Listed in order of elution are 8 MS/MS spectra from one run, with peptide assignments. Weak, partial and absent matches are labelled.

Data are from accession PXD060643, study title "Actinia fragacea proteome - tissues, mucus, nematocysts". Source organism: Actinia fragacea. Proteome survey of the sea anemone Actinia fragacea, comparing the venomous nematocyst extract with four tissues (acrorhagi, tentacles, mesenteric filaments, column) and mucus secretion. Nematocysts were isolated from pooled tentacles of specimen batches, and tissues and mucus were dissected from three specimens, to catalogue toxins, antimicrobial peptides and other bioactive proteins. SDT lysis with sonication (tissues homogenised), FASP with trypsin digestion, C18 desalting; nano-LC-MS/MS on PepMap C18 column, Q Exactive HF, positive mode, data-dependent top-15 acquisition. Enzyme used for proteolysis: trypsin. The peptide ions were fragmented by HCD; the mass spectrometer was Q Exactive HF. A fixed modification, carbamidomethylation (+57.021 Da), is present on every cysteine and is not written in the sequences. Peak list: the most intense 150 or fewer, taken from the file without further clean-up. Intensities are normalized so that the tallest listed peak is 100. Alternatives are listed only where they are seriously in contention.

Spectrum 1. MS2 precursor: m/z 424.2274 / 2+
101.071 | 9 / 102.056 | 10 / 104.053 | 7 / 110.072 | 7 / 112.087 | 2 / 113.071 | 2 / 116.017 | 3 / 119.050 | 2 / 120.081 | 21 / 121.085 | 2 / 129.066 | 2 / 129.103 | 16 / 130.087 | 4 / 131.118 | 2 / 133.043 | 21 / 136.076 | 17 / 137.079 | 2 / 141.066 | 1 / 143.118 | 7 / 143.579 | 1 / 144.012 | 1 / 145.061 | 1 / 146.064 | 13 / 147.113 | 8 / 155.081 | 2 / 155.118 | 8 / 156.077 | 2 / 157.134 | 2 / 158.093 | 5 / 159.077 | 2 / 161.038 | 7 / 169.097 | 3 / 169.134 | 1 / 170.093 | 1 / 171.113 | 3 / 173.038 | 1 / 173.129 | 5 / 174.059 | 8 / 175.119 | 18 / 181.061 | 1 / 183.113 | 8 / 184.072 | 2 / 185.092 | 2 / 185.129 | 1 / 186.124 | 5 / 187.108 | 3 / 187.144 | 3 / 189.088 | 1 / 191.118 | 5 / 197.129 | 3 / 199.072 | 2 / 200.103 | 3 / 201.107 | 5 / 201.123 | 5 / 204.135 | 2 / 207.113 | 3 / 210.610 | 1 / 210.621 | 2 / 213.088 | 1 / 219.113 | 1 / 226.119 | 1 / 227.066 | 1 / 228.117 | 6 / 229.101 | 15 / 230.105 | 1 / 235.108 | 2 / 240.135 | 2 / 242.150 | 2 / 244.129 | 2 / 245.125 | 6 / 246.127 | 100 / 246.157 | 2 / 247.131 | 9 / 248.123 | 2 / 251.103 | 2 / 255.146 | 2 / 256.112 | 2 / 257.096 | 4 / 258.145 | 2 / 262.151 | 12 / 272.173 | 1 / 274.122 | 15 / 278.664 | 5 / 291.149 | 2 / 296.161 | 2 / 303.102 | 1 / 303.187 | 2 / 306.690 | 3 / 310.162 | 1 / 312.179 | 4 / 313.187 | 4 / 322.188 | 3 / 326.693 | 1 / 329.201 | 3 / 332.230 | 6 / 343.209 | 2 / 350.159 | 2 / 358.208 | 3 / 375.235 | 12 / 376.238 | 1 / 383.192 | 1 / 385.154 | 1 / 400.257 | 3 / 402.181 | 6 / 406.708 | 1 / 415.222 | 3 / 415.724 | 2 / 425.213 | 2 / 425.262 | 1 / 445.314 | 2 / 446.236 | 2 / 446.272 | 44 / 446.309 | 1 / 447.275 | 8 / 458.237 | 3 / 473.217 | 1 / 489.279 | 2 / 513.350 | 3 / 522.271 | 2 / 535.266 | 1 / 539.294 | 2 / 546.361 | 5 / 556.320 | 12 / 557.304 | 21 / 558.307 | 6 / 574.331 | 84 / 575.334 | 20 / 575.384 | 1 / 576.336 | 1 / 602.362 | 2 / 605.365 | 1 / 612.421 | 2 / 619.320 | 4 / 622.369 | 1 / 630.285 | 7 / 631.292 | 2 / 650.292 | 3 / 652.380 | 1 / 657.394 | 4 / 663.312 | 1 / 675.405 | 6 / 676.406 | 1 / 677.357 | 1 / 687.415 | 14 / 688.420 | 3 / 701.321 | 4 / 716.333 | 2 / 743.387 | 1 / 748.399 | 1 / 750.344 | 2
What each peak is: 175.119 is y1, 262.151 is y2, 375.235 is y3, 535.266 is y4, 129.066 is b2, 200.103 is b3, 313.187 is b4, 473.217 is b5, 158.093 is y1-NH3, 245.125 is y2-NH3, 358.208 is y3-NH3, 101.071 is a2, 415.222 is precursor-H2O++, 112.087 is Imm-R-NH3, 133.043 is Imm-C(cam), 376.238 is y3 isotope, 415.724 is precursor-H2O++ isotope
Interpretation: AGALCLSR - medium, 70%

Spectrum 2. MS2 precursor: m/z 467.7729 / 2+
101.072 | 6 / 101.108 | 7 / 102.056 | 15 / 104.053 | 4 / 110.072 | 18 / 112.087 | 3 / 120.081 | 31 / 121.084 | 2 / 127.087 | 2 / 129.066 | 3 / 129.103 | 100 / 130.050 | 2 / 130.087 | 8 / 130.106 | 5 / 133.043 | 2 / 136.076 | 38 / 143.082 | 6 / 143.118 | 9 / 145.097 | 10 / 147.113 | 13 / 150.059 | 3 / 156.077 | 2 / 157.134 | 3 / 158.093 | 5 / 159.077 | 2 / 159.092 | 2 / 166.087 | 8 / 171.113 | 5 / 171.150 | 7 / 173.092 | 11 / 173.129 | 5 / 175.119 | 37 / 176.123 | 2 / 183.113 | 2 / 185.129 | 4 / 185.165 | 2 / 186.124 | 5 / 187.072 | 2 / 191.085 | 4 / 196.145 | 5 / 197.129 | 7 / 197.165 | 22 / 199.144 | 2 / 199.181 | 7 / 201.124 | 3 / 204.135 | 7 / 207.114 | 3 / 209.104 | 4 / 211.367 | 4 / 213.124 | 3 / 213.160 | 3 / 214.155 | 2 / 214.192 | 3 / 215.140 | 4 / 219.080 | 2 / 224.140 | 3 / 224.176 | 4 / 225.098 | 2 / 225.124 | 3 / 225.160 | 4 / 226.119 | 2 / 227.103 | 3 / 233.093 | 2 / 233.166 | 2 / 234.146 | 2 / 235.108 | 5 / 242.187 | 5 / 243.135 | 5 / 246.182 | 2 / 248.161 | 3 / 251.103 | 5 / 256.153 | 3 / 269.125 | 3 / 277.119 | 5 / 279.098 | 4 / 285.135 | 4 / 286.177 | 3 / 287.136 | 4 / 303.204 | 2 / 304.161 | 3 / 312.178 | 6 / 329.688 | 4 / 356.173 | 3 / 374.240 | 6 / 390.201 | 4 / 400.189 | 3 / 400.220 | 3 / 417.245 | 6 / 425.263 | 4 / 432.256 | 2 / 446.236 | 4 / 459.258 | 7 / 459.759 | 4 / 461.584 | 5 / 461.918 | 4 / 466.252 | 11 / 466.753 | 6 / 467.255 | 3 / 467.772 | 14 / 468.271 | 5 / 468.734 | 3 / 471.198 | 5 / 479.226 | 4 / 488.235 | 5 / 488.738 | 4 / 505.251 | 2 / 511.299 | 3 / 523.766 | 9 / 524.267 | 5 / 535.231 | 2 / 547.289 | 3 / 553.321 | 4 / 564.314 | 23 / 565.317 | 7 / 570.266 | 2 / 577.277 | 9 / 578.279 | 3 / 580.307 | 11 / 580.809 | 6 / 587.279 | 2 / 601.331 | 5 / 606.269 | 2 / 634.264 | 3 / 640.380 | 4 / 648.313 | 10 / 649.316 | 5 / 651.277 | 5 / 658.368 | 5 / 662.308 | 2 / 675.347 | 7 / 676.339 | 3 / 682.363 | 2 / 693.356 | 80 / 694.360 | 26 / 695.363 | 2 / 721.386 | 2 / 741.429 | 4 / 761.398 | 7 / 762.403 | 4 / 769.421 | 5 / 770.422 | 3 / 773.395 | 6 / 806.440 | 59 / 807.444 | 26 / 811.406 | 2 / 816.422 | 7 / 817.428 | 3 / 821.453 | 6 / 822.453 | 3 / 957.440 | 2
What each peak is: 175.119 is y1, 304.161 is y2, 417.245 is y3, 564.314 is y4, 693.356 is y5, 806.440 is y6, 242.187 is b2, 158.093 is y1-NH3, 287.136 is y2-NH3, 400.220 is y3-NH3, 547.289 is y4-NH3, 675.347 is y5-H2O, 224.176 is b2-H2O, 225.160 is b2-NH3, 101.108 is a1, 214.192 is a2, 459.258 is precursor-NH3++, 467.772 is precursor++, 390.201 is int. IEF, 102.056 is Imm-E, 112.087 is Imm-R-NH3, 120.081 is Imm-F, 121.084 is Imm-F isotope, 176.123 is y1 isotope, 459.759 is precursor-NH3++ isotope, 468.271 is precursor++ isotope, 565.317 is y4 isotope, 694.360 is y5 isotope, 695.363 is y5 2nd isotope, 807.444 is y6 isotope
Interpretation: KIEFLER - high, 98%
Formula: C43H71N11O12

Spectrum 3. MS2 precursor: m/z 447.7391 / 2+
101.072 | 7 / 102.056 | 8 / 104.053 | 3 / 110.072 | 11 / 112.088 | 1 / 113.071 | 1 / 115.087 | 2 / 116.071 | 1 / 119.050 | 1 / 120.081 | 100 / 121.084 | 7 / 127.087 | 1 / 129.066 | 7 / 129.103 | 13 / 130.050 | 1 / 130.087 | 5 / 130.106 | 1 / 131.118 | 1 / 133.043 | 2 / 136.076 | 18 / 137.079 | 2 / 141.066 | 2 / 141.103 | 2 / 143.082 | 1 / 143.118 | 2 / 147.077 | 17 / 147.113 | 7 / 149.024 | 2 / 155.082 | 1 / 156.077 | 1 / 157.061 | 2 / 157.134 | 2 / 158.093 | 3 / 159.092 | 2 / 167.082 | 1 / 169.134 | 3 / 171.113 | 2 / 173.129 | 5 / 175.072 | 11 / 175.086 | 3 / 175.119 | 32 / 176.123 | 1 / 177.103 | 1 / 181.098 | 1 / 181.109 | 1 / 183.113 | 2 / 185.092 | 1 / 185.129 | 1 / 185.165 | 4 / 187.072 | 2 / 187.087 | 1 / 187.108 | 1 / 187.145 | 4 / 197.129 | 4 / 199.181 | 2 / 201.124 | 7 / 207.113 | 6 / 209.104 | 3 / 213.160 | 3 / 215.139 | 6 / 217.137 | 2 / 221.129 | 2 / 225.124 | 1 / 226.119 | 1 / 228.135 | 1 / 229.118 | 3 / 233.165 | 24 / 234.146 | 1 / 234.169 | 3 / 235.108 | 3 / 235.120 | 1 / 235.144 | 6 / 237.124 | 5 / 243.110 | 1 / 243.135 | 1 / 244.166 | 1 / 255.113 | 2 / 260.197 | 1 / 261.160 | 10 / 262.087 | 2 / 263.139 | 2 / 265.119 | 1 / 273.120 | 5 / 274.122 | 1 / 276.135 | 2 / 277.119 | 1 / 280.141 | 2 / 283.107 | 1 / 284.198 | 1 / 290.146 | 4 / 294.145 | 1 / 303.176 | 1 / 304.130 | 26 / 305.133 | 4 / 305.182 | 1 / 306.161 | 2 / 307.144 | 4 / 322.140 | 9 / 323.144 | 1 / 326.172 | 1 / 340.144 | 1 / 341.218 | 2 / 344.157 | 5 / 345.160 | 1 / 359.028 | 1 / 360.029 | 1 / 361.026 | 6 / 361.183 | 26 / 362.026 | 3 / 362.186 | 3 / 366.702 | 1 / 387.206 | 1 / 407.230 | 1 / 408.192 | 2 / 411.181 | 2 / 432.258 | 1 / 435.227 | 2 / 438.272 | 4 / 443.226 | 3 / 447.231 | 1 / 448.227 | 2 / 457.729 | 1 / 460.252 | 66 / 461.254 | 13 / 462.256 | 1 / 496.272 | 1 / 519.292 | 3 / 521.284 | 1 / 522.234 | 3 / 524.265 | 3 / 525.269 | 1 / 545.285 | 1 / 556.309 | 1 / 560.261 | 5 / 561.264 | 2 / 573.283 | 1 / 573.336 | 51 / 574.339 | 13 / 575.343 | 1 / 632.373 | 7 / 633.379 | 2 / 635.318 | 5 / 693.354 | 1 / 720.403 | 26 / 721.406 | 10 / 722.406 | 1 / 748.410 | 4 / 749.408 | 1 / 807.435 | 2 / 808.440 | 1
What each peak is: nothing assigned
Interpretation: unknown

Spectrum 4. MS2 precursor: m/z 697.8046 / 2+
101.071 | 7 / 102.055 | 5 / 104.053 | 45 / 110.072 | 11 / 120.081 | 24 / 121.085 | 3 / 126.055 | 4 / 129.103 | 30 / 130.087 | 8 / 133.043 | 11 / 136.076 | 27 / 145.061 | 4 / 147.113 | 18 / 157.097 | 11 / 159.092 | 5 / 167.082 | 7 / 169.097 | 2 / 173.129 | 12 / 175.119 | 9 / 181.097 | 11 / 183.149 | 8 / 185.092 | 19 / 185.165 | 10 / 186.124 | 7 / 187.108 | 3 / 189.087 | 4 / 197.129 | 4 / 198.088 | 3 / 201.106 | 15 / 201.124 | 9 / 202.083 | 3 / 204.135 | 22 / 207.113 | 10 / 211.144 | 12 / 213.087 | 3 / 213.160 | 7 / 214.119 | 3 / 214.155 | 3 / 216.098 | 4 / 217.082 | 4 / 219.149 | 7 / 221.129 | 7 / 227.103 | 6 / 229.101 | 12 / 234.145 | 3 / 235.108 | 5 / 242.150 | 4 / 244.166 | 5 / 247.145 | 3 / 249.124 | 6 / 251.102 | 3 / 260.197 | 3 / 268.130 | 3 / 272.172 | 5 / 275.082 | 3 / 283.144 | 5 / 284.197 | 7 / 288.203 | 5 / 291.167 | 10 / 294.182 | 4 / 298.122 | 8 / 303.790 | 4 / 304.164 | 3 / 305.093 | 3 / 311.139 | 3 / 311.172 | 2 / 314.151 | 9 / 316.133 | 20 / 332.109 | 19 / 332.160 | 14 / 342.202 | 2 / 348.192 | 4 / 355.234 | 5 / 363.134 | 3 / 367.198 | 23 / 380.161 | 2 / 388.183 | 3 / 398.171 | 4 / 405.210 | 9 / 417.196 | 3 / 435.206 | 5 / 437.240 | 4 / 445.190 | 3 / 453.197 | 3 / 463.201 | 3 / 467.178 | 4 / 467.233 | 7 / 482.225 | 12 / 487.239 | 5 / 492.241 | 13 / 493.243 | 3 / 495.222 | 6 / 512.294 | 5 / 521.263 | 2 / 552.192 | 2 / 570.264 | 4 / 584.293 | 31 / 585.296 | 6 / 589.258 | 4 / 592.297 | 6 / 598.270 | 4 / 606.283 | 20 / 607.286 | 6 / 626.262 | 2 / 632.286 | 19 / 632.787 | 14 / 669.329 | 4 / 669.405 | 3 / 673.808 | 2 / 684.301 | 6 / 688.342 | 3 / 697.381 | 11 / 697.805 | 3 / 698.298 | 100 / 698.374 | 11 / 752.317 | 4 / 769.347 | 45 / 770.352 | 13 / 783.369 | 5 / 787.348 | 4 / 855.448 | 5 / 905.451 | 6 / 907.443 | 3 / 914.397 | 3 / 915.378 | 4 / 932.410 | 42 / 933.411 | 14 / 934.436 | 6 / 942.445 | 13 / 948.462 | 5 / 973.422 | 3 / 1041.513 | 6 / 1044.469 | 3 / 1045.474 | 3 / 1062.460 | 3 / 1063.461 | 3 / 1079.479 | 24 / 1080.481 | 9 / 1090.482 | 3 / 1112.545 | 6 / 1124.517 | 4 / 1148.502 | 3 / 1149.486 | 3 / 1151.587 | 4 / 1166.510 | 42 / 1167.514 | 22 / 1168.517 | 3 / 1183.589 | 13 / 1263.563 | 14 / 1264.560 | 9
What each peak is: nothing assigned
Interpretation: none found

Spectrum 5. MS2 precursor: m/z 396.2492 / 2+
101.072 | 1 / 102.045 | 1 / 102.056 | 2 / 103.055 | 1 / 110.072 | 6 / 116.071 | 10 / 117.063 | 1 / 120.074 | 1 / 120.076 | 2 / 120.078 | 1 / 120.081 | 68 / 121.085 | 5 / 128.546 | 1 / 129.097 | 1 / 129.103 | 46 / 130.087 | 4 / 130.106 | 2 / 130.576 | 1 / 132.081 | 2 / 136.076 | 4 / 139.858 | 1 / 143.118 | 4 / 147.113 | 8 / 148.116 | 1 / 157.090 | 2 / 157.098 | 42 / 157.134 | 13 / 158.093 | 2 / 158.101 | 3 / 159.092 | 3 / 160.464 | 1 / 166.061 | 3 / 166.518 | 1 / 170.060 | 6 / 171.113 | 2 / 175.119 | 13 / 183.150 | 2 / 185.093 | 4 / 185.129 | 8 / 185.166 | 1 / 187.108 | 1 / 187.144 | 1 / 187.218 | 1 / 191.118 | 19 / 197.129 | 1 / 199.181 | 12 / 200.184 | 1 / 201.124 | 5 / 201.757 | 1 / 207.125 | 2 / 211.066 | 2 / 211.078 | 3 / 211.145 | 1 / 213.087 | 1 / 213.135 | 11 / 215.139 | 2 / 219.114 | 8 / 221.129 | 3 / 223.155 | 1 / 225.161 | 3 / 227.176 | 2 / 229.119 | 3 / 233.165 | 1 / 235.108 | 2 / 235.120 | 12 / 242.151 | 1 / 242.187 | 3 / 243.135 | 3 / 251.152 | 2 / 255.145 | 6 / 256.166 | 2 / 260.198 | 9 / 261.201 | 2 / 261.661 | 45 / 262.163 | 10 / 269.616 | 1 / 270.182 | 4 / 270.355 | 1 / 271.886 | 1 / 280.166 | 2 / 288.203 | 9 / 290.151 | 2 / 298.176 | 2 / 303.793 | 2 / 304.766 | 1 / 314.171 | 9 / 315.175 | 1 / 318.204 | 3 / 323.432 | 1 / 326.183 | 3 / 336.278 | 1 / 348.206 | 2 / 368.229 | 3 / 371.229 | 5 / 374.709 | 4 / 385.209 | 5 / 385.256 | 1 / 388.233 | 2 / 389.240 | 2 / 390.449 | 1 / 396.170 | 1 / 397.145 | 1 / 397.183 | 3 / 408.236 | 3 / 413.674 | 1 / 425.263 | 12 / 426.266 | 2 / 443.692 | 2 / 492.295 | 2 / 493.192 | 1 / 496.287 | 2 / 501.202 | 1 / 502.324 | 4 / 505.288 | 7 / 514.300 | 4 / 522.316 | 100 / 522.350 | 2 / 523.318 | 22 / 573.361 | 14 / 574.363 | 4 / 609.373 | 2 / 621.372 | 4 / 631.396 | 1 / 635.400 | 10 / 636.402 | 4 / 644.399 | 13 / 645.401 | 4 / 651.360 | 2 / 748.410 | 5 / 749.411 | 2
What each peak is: 175.119 is y1, 288.203 is y2, 385.256 is y3, 522.316 is y4, 261.661 is y4++, 171.113 is b2, 270.182 is b3, 368.229 is y3-NH3, 505.288 is y4-NH3, 143.118 is a2, 242.187 is a3, 348.206 is int. HPL, 110.072 is Imm-H, 262.163 is y4++ isotope, 523.318 is y4 isotope
Interpretation: AVVHPLR - very low, 35%

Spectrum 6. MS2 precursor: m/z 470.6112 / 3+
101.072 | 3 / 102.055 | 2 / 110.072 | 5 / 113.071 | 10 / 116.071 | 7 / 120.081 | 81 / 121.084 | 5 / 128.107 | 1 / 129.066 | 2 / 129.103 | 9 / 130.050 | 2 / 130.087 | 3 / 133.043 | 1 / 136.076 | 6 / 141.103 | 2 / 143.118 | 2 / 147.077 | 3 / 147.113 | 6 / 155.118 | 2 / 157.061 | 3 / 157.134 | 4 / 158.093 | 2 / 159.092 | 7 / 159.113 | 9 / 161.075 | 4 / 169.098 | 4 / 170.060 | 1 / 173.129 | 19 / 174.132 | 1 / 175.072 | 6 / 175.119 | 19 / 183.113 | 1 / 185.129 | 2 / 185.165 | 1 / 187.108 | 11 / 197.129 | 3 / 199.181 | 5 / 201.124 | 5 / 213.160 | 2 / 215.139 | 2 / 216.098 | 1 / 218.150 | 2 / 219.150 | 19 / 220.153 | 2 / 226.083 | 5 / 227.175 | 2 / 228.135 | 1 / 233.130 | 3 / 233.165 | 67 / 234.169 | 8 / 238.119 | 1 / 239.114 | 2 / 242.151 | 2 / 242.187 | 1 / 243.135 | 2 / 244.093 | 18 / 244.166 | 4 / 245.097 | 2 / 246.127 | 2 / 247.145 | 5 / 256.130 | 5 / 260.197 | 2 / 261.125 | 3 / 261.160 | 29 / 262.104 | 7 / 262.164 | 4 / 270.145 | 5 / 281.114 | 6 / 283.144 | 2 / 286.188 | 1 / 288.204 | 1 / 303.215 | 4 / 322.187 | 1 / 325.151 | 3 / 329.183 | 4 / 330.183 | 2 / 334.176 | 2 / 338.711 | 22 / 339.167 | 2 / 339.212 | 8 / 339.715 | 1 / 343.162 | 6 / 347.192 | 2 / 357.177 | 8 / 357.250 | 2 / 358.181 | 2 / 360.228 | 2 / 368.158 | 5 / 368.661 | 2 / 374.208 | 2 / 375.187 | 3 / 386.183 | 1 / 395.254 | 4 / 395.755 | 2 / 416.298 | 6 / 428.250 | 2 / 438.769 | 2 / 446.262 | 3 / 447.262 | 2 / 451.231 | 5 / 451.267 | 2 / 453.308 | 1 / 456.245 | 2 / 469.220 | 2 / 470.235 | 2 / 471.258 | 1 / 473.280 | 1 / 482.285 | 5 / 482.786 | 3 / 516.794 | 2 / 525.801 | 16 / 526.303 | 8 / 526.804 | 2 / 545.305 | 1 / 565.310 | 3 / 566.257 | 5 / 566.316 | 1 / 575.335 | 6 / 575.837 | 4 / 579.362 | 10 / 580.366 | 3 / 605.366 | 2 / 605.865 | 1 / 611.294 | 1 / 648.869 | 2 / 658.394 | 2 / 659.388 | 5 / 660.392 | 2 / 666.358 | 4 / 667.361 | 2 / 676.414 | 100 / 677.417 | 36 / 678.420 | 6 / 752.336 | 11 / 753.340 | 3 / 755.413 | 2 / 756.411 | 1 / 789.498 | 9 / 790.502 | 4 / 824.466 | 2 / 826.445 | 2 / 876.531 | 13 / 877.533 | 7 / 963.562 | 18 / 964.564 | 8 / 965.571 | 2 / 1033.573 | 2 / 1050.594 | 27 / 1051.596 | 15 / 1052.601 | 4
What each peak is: 147.113 is y1, 244.166 is y2, 676.414 is y5, 338.711 is y5++, 789.498 is y6, 395.254 is y6++, 201.124 is b2, 129.103 is y1-H2O, 130.087 is y1-NH3, 659.388 is y5-NH3, 183.113 is b2-H2O, 173.129 is a2, 374.208 is int. IYP, 136.076 is Imm-Y, 174.132 is a2 isotope, 339.212 is y5++ isotope, 339.715 is y5++ 2nd isotope, 395.755 is y6++ isotope, 660.392 is y5-NH3 isotope, 677.417 is y5 isotope, 678.420 is y5 2nd isotope, 790.502 is y6 isotope
Interpretation: ISTRYIRIYPK - low, 45%

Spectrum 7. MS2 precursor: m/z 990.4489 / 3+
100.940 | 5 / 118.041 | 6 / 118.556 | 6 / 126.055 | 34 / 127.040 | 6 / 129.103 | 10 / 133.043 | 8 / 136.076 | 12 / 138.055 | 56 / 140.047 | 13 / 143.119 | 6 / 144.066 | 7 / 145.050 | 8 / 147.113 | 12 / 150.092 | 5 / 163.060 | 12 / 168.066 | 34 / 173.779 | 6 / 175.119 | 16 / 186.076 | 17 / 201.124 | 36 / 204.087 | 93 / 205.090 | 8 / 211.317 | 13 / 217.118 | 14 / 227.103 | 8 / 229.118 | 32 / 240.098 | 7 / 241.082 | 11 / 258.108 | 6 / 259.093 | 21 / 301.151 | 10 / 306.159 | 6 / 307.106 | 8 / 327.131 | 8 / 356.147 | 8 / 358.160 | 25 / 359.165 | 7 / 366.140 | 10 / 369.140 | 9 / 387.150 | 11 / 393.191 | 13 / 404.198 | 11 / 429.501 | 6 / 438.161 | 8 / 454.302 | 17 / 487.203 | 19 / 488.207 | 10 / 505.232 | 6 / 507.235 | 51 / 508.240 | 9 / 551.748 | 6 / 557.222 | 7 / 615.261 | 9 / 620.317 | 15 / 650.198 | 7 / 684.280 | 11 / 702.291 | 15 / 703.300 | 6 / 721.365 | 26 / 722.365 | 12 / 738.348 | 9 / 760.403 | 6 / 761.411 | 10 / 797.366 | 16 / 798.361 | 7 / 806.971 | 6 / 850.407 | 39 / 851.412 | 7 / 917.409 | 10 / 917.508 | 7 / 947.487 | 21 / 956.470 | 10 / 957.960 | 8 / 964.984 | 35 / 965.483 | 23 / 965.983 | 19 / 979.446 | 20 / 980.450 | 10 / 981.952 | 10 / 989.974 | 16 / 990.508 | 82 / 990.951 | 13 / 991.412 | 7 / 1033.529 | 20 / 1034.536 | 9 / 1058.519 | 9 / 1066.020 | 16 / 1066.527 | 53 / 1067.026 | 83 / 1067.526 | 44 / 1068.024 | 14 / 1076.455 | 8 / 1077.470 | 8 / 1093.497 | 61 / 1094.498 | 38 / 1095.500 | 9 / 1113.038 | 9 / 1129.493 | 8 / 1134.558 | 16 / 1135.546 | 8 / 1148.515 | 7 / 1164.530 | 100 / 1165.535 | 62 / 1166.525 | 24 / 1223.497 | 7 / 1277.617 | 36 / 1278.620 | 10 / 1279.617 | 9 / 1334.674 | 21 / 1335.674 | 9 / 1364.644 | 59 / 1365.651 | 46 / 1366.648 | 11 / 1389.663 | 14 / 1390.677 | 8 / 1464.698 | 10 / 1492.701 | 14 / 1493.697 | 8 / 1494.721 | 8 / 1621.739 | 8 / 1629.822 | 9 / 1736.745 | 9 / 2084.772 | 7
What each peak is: nothing assigned
Interpretation: unknown
Several fragments fit a peptide of similar m/z: DLEEQSLANEETINSMR (2+), giving 175.119 is y1, 229.118 is b2, 306.159 is y2, 358.160 is b3, 393.191 is y3, 487.203 is b4, 507.235 is y4, 615.261 is b5, 620.317 is y5, 702.291 is b6, 721.365 is y6, 850.407 is y7, 979.446 is y8, 1093.497 is y9, 1129.493 is b10, 1164.530 is y10, 1277.617 is y11, 1364.644 is y12, 1492.701 is y13, 1621.739 is y14

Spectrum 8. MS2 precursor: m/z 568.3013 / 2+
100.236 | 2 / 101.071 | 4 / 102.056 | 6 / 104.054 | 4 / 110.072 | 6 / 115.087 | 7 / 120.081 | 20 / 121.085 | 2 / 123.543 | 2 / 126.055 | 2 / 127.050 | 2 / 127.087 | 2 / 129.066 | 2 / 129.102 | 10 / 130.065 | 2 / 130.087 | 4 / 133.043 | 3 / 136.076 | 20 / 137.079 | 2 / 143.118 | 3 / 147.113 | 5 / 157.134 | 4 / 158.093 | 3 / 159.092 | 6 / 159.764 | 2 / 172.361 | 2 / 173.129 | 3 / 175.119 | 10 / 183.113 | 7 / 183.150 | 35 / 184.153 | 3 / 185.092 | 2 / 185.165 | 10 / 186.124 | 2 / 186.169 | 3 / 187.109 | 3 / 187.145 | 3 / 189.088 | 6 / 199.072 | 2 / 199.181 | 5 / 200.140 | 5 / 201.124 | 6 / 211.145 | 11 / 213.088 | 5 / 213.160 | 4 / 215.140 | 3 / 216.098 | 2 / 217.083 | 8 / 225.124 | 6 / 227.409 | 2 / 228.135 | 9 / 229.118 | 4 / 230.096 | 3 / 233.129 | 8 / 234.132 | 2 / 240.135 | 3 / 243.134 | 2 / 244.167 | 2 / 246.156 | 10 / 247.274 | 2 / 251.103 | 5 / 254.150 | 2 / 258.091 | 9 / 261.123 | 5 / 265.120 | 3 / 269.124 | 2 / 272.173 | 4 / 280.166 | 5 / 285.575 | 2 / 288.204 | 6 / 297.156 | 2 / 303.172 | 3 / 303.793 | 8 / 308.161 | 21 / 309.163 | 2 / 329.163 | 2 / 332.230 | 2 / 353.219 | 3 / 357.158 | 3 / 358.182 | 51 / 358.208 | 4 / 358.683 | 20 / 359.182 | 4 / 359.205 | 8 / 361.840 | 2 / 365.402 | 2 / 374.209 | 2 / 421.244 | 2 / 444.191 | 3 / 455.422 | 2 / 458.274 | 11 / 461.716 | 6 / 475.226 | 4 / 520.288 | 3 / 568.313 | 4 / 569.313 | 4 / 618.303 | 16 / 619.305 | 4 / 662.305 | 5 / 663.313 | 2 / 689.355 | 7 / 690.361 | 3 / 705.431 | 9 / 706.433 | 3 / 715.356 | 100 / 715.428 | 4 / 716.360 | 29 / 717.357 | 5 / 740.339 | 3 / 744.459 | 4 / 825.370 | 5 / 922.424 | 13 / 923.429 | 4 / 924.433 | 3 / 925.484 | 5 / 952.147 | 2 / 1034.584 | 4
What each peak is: nothing assigned
Interpretation: no peptide assigned